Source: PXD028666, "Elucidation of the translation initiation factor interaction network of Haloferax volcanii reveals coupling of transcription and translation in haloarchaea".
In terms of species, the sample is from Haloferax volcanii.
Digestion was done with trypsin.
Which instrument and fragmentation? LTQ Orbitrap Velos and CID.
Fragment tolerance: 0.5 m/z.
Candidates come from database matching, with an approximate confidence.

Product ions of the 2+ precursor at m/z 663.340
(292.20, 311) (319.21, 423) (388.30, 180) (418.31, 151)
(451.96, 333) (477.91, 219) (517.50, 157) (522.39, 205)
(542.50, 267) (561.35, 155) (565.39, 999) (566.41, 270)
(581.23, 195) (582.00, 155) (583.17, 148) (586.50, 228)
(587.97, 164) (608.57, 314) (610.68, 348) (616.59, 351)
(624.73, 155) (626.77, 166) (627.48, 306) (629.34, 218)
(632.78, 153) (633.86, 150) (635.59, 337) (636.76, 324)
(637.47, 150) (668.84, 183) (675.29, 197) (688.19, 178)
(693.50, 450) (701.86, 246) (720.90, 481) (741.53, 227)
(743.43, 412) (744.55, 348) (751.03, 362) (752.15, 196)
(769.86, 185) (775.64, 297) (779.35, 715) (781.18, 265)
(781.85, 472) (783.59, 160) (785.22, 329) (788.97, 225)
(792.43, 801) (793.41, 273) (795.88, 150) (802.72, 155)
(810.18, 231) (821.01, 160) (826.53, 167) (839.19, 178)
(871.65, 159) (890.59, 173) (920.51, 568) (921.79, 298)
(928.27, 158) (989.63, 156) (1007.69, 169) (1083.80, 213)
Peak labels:
y3 319.21
b3-18 388.30
y4 418.31
y9(2+) 542.50
y5 565.39
y5 isotope 566.41
b6-18 743.43
y7 792.43
y7 isotope 793.41
b7-18 890.59
y8 920.51
b8-18 989.63
b8 1007.69
Peptide candidates:
#1 ELYQQVFVGDK | 0.98
Mods: none
Explained intensity: 28%
Cleavages seen: 6 of 10
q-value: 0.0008
Order not shown by the fragments: E1-L2, Q5-V6, G9-K11